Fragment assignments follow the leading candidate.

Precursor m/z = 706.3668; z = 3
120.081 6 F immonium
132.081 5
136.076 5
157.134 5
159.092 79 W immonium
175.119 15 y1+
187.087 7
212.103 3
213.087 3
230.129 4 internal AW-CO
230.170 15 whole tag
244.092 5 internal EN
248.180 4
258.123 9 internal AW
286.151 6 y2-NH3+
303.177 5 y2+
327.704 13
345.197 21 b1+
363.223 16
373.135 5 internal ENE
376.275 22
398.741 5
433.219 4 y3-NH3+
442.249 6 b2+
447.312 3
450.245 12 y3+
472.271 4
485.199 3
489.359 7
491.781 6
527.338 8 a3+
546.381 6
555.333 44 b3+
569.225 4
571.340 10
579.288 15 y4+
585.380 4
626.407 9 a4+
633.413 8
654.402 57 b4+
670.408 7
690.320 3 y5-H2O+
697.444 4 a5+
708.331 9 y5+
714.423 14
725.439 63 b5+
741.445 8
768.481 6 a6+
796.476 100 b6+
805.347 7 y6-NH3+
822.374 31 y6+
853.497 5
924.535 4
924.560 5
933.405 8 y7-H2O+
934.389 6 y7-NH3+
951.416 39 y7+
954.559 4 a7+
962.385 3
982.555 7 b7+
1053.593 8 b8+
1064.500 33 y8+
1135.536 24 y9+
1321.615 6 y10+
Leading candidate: (tmt)-DPLVAAWAIENEEFQR
Certainty: 99%
Alternative assignments: none close
Mods: a TMT 6/10/11-plex tag on the N-terminus
Formula: C93[13C]4H146N23[15N]O29
Precursor error: -0.3 ppm
Bonds covered: 15 of 15
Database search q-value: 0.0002
Protein: Protein kibra (kibra, Q9VFG8)
Species: Drosophila melanogaster
Order not fixed by the main ion series: none

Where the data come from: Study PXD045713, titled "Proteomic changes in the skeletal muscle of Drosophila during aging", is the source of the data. The analysed material came from Drosophila melanogaster. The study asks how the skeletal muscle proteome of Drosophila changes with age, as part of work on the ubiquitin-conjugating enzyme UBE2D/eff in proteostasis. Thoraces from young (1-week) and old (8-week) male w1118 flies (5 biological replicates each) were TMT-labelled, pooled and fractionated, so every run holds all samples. The sample: run type: fraction series; strain: w1118; material: thorax (skeletal muscle), male; mixed conditions: age 1 week and 8 weeks; fraction: 14. Proteins were proteolysed with trypsin. Mass spectrometer: Orbitrap Fusion. Fragmentation method: HCD.